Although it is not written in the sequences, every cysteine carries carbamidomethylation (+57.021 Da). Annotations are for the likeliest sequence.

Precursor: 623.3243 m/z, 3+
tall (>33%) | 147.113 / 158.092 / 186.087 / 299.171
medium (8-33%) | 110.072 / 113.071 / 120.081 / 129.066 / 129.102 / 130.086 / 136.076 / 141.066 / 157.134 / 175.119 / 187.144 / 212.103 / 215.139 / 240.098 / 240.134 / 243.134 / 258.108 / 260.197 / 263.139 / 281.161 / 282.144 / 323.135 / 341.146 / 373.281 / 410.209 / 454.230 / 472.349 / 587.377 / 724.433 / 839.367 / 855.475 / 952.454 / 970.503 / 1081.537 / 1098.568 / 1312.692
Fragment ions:
ion	m/z
y1	147.113
y2	260.197
y3	373.281
y3 2+	187.144
y4	472.349
y5	587.377
y6	724.433
y7	855.475
y8	970.503
y9	1098.568
y11	1312.692
b2	186.087
b3	299.171
y1-H2O	129.102
y1-NH3	130.086
y9-NH3	1081.537
b3-H2O	281.161
b3-NH3	282.144
a2	158.092
int(TL)	215.139
int(EQ-H2O)	240.098
int(LE)	243.134
int(EQ)	258.108
H immonium	110.072
Match: NALEQTLQDMHDVLLK
Confidence: 99%
Not ruled out: none in contention
Modifications: none
Calculated monoisotopic mass: 1866.9509 Da
Share of listed intensity explained: 72%
Bonds covered: 12 of 15
Taxon: Spodoptera frugiperda

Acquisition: Organisms in this study: Spodoptera frugiperda and Trichoplusia ni. Recorded for this sample: strain: Sf21; material: cells; extract: tryptic peptides, high pH reversed-phase prefractionated; method: MaxQuant Andromeda peak list, HCD FTMS. The protease here was trypsin. Note that fragments of known charge are reported as if singly charged.